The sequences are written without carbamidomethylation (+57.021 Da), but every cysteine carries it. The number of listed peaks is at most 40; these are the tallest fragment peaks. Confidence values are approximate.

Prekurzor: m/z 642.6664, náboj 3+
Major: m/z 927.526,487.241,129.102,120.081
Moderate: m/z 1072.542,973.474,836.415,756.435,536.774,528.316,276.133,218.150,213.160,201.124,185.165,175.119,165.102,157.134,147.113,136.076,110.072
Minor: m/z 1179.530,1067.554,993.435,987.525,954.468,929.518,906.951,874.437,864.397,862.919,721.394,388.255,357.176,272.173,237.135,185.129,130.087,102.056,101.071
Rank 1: IAQEGLEEKGDPEELLR, 0.90
Modified residues: none; Formula: C82H136N22O31; Theoretical neutral mass: 1924.9742 Da; Precursor error: +1.7 ppm; Bond coverage: 4 of 16; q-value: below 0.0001; Neutral mass: 1924.977 Da
Explained peaks:
101.071	imm(Q)
102.056	imm(E)
157.134	a2
175.119	y1
185.129	b2
756.435	y6
862.919	y15-17^2
906.951	y16^2

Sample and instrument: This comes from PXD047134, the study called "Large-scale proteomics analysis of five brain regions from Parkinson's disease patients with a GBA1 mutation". In terms of species, the sample is from Homo sapiens. Sample conditions: material: brain tissue; clinical group: idiopathic Parkinson's disease. Proteins were digested with trypsin. Data were collected with HCD fragmentation on Q Exactive HF.